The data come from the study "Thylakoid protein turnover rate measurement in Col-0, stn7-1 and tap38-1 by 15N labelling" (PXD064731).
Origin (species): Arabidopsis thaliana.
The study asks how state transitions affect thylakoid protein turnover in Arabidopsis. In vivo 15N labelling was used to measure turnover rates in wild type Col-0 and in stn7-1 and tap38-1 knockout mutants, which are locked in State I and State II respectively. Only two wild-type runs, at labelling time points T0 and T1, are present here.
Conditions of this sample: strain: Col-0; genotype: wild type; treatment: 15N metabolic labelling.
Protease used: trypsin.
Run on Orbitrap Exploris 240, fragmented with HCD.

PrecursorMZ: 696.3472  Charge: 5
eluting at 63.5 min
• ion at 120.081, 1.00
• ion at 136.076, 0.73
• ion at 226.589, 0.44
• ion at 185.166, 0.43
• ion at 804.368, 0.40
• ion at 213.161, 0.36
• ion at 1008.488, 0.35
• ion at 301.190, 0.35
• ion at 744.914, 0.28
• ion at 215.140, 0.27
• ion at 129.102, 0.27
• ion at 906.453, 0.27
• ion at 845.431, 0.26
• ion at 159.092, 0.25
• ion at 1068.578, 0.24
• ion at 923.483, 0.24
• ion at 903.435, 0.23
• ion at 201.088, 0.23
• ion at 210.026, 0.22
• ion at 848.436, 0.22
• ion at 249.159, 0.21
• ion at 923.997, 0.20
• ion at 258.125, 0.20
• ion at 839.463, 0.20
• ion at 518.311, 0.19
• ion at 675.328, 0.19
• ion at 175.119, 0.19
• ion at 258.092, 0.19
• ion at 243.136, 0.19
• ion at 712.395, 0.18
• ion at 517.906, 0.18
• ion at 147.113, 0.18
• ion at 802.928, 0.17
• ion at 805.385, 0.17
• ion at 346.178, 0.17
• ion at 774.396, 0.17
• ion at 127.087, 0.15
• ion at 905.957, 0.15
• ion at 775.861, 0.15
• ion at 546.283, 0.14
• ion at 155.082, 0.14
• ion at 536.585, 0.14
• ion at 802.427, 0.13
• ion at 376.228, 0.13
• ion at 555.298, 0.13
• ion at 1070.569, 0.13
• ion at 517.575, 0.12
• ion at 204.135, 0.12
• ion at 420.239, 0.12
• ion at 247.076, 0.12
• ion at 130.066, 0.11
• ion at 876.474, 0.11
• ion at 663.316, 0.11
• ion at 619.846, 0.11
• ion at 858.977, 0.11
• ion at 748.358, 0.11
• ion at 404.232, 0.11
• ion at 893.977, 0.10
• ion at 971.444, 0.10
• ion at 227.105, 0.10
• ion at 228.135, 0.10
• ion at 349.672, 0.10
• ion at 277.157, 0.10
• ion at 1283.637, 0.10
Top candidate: VLYLGAASGTTVSHVSDLVGPEGC(+57.02)VYAVEFSHR, 90%
Mods: carbamidomethylation on C24
Error: -1.1 ppm
Matched peaks: 120.081 = Imm-F, 136.076 = Imm-Y, 175.119 = y1, 185.166 = a2, 213.161 = b2, 376.228 = b3, 517.575 = y13^3, 517.906 = y13^3+i, 536.585 = y14^3, 546.283 = y4, 675.328 = y5, 774.396 = y6, 775.861 = y13^2, 804.368 = y14^2, 845.431 = y7, 1008.488 = y8